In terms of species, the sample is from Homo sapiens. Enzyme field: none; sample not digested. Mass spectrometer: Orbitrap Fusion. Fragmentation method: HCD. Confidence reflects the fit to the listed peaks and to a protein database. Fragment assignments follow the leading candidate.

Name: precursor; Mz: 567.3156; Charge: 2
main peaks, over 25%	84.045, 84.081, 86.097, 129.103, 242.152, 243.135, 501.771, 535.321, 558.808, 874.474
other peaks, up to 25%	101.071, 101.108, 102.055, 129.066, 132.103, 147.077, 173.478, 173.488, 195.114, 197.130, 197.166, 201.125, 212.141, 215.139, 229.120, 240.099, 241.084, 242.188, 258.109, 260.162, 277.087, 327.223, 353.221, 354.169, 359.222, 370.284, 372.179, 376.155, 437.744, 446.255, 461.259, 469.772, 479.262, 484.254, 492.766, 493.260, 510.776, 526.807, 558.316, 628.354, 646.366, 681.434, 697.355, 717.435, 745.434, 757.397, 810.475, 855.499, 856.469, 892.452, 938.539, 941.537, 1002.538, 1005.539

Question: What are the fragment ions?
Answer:
ion	m/z
imm. K-NH3	84.081
imm. L/I	86.097
imm. E-H2O	84.045
y2-NH3	243.135
b7	874.474
b8^2+	501.771
y2-H2O	242.152
parent-NH3^2+	558.808
parent-CH4SO^2+	535.321
y1	132.103
imm. E	102.055
b6	745.434
imm. Q	101.071
b6-CH4SO	681.434
b7-CH4SO	810.475
y7	892.452
b2	242.188
b8-NH3^2+	493.260
y2	260.162
y8	1005.539
b8	1002.538
int(M(+15.99)EV)	376.155
b5	646.366
b7^2+	437.744
b3	370.284
b8-H2O^2+	492.766
b8-CH4SO	938.539
parent-H2O^2+	558.316
b5-H2O	628.354
b7-H2O	856.469
y3-NH3	372.179
a1	101.108
y8-CH4SO	941.537
a6	717.435

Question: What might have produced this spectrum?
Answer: KLKM(+15.99)EVEQL
Probability: 99%

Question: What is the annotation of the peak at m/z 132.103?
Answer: The peak at m/z 132.103 is the ion y1, which here means the last residue (L), charge 1+.

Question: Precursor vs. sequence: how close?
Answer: Theoretical m/z = 567.3154, thus error = +0.4 ppm.

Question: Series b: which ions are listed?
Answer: b2, b3, b5, b6, b7 and b8.